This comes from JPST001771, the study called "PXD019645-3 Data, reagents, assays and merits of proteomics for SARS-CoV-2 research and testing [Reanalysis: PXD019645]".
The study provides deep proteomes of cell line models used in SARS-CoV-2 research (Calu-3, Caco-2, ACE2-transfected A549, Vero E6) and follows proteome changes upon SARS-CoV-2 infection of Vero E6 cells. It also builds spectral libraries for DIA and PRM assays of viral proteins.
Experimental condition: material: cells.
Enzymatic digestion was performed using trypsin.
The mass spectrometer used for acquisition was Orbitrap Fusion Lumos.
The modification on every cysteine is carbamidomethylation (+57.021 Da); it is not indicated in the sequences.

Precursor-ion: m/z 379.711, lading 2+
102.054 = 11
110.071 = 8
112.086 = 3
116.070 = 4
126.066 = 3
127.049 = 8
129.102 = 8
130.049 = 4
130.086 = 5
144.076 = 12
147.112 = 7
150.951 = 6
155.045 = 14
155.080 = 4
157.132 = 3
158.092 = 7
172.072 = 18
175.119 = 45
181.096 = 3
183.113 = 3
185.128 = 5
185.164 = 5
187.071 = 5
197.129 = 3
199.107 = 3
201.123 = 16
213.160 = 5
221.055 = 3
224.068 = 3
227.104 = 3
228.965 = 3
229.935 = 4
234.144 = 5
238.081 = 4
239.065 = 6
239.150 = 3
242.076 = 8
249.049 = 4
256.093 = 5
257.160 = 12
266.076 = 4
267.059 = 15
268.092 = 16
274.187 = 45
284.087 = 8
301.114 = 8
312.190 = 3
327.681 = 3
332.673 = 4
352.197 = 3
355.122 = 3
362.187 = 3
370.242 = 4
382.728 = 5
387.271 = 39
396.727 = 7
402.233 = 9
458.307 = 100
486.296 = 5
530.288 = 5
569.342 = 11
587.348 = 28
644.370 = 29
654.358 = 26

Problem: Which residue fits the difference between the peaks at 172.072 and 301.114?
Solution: It works out to 129.042, which fits glutamate (E) (residue mass 129.043).

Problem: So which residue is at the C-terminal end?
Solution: That is arginine (R).

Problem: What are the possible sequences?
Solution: NGEALVR, probability 0.99

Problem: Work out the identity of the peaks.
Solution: 175.119 is y1, 274.187 is y2, 387.271 is y3, 458.307 is y4, 587.348 is y5, 644.370 is y6, 172.072 is b2, 301.114 is b3, 158.092 is y1-NH3, 257.160 is y2-NH3, 370.242 is y3-NH3, 569.342 is y5-H2O, 155.045 is b2-NH3, 284.087 is b3-NH3, 355.122 is b4-NH3, 144.076 is a2, 157.132 is internal AL-CO, 185.128 is internal AL, 185.164 is internal LV-CO, 187.071 is internal GE, 213.160 is internal LV, 102.054 is imm. E, 112.086 is imm. R-NH3